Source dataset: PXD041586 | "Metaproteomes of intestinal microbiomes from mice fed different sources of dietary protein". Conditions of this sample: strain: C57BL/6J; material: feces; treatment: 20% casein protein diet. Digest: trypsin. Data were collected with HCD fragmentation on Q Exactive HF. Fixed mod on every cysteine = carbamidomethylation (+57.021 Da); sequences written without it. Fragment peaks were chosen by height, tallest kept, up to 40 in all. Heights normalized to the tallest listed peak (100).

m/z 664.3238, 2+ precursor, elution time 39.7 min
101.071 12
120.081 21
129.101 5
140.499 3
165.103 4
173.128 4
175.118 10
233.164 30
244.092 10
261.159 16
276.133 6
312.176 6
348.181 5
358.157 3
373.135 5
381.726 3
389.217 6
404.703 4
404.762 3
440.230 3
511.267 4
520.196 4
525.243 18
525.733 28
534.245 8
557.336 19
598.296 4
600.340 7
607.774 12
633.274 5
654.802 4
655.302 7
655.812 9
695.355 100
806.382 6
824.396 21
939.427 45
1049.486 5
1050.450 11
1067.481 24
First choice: LFQDEPSAQHR (confidence 99%)
Molecular formula: C57H86N18O19 | Theoretical neutral mass: 1326.6317 Da | Precursor mass error: +1.0 ppm | Bond coverage: 10 of 10 | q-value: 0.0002
Marked peaks: 175.12 is y1+, 312.18 is y2+, 440.23 is y3+, 511.27 is y4+, 598.30 is y5+, 695.36 is y6+, 348.18 is y6++, 824.40 is y7+, 939.43 is y8+, 1067.48 is y9+, 534.25 is y9++, 607.77 is y10++, 261.16 is b2+, 389.22 is b3+, 633.27 is b5+, 806.38 is y7-H2O+, 1049.49 is y9-H2O+, 1050.45 is y9-NH3+, 525.24 is y9-H2O++, 525.73 is y9-NH3++, 233.16 is a2+, 655.30 is parent-H2O++, 655.81 is parent-NH3++, 244.09 is int. QD, 276.13 is int. FQ, 373.14 is int. QDE, 101.07 is Imm-Q, 120.08 is Imm-F